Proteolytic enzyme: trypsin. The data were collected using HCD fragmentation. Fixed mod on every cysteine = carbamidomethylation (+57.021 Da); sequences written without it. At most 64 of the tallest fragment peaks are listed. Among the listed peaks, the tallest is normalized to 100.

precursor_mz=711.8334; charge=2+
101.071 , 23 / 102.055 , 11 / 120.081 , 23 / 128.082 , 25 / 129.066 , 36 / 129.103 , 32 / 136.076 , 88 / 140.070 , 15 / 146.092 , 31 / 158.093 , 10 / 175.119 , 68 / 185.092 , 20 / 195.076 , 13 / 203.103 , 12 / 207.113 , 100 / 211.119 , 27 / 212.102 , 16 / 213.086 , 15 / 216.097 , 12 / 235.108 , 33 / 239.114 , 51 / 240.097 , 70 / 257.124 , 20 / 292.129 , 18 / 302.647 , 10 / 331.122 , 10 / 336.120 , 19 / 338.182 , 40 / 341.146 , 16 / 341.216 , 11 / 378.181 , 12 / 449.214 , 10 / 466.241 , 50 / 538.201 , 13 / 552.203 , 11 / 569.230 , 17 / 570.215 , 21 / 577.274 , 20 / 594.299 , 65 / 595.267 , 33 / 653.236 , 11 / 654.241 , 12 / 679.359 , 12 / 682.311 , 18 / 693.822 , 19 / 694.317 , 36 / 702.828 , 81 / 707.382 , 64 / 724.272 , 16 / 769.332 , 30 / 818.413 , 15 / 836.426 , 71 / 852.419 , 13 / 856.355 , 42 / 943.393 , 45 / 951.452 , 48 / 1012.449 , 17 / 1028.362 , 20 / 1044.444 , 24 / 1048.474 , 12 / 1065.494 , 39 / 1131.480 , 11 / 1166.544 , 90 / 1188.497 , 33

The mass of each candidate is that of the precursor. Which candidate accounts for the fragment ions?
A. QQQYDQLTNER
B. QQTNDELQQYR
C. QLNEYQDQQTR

QQTNDELQQYR, labeled B.

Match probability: 99%
Peak labels: {"101.07": "a1", "102.06": "immonium E", "136.08": "immonium Y", "158.09": "y1-NH3", "175.12": "y1", "216.10": "internal TN", "239.11": "b2-H2O", "240.10": "b2-NH3", "257.12": "b2", "292.13": "internal QY", "331.12": "internal TND", "338.18": "y2", "341.15": "b3-NH3", "449.21": "y3-NH3", "466.24": "y3", "569.23": "b5-H2O", "570.22": "b5-NH3", "577.27": "y4-NH3", "594.30": "y4", "702.83": "precursor-H2O^2", "707.38": "y5", "818.41": "y6-H2O", "836.43": "y6", "951.45": "y7", "1048.47": "y8-NH3", "1065.49": "y8", "1166.54": "y9"}